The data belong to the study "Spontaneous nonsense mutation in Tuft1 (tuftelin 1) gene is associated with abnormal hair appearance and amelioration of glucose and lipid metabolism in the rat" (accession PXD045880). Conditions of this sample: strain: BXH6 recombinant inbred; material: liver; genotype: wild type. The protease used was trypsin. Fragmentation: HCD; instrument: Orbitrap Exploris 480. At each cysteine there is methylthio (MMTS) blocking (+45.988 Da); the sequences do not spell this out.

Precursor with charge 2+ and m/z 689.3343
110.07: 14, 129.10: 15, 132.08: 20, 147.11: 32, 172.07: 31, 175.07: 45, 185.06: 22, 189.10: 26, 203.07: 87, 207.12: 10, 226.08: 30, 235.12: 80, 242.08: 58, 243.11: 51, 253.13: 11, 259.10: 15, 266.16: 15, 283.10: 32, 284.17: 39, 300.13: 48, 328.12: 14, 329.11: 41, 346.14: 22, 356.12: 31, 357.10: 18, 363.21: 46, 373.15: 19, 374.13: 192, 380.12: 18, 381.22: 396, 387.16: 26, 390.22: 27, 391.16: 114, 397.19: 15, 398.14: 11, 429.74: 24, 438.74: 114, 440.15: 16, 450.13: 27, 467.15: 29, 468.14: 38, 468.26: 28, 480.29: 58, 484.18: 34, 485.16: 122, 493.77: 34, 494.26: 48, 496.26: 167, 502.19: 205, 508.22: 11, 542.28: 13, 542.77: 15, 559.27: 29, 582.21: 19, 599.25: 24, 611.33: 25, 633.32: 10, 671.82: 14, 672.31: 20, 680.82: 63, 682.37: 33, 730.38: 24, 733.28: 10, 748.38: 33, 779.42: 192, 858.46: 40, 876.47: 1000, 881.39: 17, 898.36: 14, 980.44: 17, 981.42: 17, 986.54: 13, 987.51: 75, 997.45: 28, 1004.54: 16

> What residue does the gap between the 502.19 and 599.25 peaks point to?
The observed gap, 97.06, agrees with the residue mass of proline (P), 97.05.

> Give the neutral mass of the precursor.
1376.654 Da, which is the difference m/z − 1.00728 multiplied by 2.

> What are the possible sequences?
#1 DSGNQPPAMVPHK [0.99]

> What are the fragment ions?
110.07 [H immonium] | 129.10 [y1-H2O] | 147.11 [y1] | 172.07 [internal GN] | 175.07 [a2] | 185.06 [b2-H2O] | 203.07 [b2] | 207.12 [internal PH-CO] | 235.12 [internal PH] | 242.08 [b3-H2O] | 243.11 [internal NQ] | 259.10 [internal SGN] | 284.17 [y2] | 300.13 [internal GNQ] | 346.14 [a4] | 356.12 [b4-H2O] | 357.10 [b4-NH3] | 363.21 [y3-H2O] | 374.13 [b4] | 381.22 [y3] | 387.16 [internal SGNQ] | 390.22 [y7^2+] | 397.19 [internal PPAM] | 438.74 [y8^2+] | 480.29 [y4] | 484.18 [b5-H2O] | 485.16 [b5-NH3] | 494.26 [y9-NH3^2+] | 496.26 [internal PPAMV] | 502.19 [b5] | 582.21 [b6-NH3] | 599.25 [b6] | 611.33 [y5] | 633.32 [internal PAMVPH] | 680.82 [parent-NH3^2+] | 682.37 [y6] | 779.42 [y7] | 876.47 [y8] | 898.36 [b9] | 987.51 [y9-NH3] | 1004.54 [y9]

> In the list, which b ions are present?
b2, b4, b5, b6 and b9.

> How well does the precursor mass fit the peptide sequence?
Theoretical m/z 689.3326; mass error +2.4 ppm.

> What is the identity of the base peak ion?
Peak at m/z 876.47, assigned y8: the last 8 residues (PPAMVPHK), charge 1+.

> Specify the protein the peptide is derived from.
Glutathione S-transferase kappa 1 (Gstk1, P24473), residues 50 to 62.